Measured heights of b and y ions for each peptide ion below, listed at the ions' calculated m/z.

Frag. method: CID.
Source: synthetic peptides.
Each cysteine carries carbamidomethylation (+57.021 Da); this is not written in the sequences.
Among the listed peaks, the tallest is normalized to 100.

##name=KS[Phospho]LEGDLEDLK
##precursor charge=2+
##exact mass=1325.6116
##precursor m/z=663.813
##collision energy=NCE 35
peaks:
260.20 (100) [y2]
296.10 (9) [b2]
375.22 (23) [y3]
409.18 (3) [b3]
476.70 (2) [b8++]
504.27 (14) [y4]
516.27 (3) [y9++]
534.22 (6) [b9++]
538.23 (7) [b4]
595.25 (6) [b5]
599.77 (6) [y10++]
617.35 (86) [y5]
710.28 (39) [b6]
732.38 (7) [y6]
789.40 (46) [y7]
823.36 (10) [b7]
918.44 (18) [y8]
952.40 (19) [b8]
1031.53 (52) [y9]
1067.43 (96) [b9]
1180.51 (28) [b10]
1198.52 (30) [y10]

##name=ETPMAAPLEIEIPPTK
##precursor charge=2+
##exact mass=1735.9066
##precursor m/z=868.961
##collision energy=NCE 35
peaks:
345.21 (2) [y3]
442.27 (39) [y4]
459.19 (1) [b4]
530.23 (4) [b5]
555.35 (3) [y5]
601.27 (14) [b6]
684.39 (4) [y6]
705.39 (6) [y13++]
753.92 (100) [y14++]
797.48 (6) [y7]
804.44 (3) [y15++]
811.40 (3) [b8]
926.52 (2) [y8]
940.44 (3) [b9]
1053.53 (2) [b10]
1136.66 (75) [y10]
1182.57 (2) [b11]
1207.69 (19) [y11]
1278.73 (11) [y12]
1295.66 (28) [b12]
1392.71 (3) [b13]
1506.82 (2) [y14]
1590.81 (2) [b15]

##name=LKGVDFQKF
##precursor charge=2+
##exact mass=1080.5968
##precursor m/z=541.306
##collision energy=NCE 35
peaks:
166.09 (4) [y1]
242.19 (21) [b2]
257.16 (2) [b5++]
285.16 (2) [y4++]
294.18 (11) [y2]
299.21 (1) [b3]
394.72 (2) [b7++]
398.28 (10) [b4]
422.24 (3) [y3]
458.77 (14) [b8++]
484.76 (36) [y8++]
513.30 (31) [b5]
569.31 (24) [y4]
660.37 (6) [b6]
684.34 (20) [y5]
783.40 (5) [y6]
788.43 (31) [b7]
840.43 (100) [y7]
916.53 (11) [b8]

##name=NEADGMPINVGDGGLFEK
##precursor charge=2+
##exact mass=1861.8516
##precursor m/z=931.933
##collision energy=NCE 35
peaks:
315.13 (1) [b3]
423.22 (2) [y3]
430.16 (2) [b4]
487.18 (1) [b5]
618.22 (15) [b6]
623.33 (3) [y12++]
650.35 (7) [y6]
765.38 (2) [y7]
810.39 (10) [y16++]
822.40 (26) [y8]
828.36 (4) [b8]
874.91 (1) [y17++]
921.47 (5) [y9]
1035.51 (16) [y10]
1041.47 (10) [b10]
1148.59 (1) [y11]
1213.52 (3) [b12]
1245.65 (100) [y12]
1376.69 (3) [y13]
1433.71 (7) [y14]
1440.64 (2) [b15]
1548.74 (4) [y15]
1619.77 (1) [y16]
1716.75 (1) [b17]

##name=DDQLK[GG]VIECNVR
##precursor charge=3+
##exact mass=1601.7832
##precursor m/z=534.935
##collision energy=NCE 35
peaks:
175.12 (6) [y1]
231.06 (8) [b2]
274.19 (5) [y2]
274.63 (3) [y4++]
339.16 (14) [y5++]
357.67 (5) [b5++]
359.12 (22) [b3]
388.23 (20) [y3]
395.70 (42) [y6++]
407.21 (13) [b6++]
445.23 (56) [y7++]
463.75 (38) [b7++]
472.20 (33) [b4]
528.27 (12) [b8++]
548.26 (57) [y4]
566.30 (77) [y8++]
608.29 (6) [b9++]
622.84 (66) [y9++]
665.31 (7) [b10++]
677.30 (100) [y5]
686.87 (28) [y10++]
714.34 (31) [b5]
744.39 (5) [y11++]
790.39 (22) [y6]
813.41 (42) [b6]
889.46 (6) [y7]
926.49 (10) [b7]
1055.54 (1) [b8]

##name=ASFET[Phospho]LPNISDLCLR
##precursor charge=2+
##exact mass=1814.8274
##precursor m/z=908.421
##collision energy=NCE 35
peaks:
448.23 (6) [y3]
544.28 (2) [y9++]
561.32 (7) [y4]
676.34 (8) [y5]
729.29 (2) [b6]
755.85 (3) [y12++]
763.38 (36) [y6]
826.34 (2) [b7]
829.39 (4) [y13++]
876.46 (7) [y7]
940.38 (2) [b8]
990.50 (3) [y8]
1053.47 (6) [b9]
1087.56 (100) [y9]
1200.64 (3) [y10]
1255.52 (1) [b11]
1381.65 (2) [y11]

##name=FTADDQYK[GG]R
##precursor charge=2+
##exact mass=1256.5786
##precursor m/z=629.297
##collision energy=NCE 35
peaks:
249.12 (17) [b2]
320.16 (1) [b3]
412.21 (7) [y5++]
417.26 (29) [y2]
435.19 (18) [b4]
469.72 (8) [y6++]
505.24 (100) [y7++]
542.24 (1) [b8++]
550.21 (21) [b5]
555.76 (46) [y8++]
580.32 (38) [y3]
678.27 (5) [b6]
708.38 (42) [y4]
823.41 (50) [y5]
841.34 (6) [b7]
938.43 (42) [y6]
1009.47 (63) [y7]
1083.47 (20) [b8]
1110.52 (2) [y8]